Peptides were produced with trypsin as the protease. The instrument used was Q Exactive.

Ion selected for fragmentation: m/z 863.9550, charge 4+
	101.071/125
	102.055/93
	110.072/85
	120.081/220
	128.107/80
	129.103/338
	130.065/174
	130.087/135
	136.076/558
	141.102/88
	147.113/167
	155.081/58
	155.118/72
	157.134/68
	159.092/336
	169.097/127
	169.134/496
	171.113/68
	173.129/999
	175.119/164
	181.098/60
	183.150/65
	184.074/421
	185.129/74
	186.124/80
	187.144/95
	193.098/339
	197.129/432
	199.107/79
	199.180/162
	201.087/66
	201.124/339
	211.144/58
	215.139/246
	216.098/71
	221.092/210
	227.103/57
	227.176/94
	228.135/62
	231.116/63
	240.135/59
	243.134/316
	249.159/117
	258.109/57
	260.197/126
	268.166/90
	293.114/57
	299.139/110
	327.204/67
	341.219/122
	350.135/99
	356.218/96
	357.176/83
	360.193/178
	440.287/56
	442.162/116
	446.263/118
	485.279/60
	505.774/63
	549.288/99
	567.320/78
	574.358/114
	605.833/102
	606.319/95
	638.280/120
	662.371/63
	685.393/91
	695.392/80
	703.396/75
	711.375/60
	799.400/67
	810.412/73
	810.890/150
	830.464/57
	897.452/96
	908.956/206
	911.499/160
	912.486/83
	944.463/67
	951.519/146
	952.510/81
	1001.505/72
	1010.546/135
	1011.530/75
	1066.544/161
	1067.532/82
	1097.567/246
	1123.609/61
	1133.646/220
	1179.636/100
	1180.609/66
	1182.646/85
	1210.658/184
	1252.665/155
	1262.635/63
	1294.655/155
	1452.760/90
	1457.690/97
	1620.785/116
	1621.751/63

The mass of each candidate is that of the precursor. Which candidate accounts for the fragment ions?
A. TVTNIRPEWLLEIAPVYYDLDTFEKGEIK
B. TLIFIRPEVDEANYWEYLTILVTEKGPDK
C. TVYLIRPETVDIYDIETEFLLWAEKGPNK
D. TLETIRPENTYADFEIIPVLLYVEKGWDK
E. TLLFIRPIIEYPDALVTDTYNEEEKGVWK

TVTNIRPEWLLEIAPVYYDLDTFEKGEIK, choice A. b and y ion matches: 23 for A, 2 for B, 3 for C, 2 for D and 2 for E.

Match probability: 99%
Fragment assignments: E immonium 102.06, F immonium 120.08, y1-H2O 129.10, y1-NH3 130.09, Y immonium 136.08, y1 147.11, W immonium 159.09, a2 173.13, b2 201.12, y2 260.20, int(APV) 268.17, int(LLE) 356.22, int(PVY) 360.19, int(YYD) 442.16, y4 446.26, b9++ 549.29, y5 574.36, b10++ 605.83, int(PVYYD) 638.28, b11++ 662.37, b6 685.39, y6 703.40, y13++ 810.89, y15++ 908.96, b8 911.50, y16++ 944.46, y8 951.52, y9 1066.54, b9 1097.57, y10 1179.64, b10 1210.66, y21-H2O++ 1262.64, y11 1294.66, b12 1452.76, y12 1457.69, y13 1620.79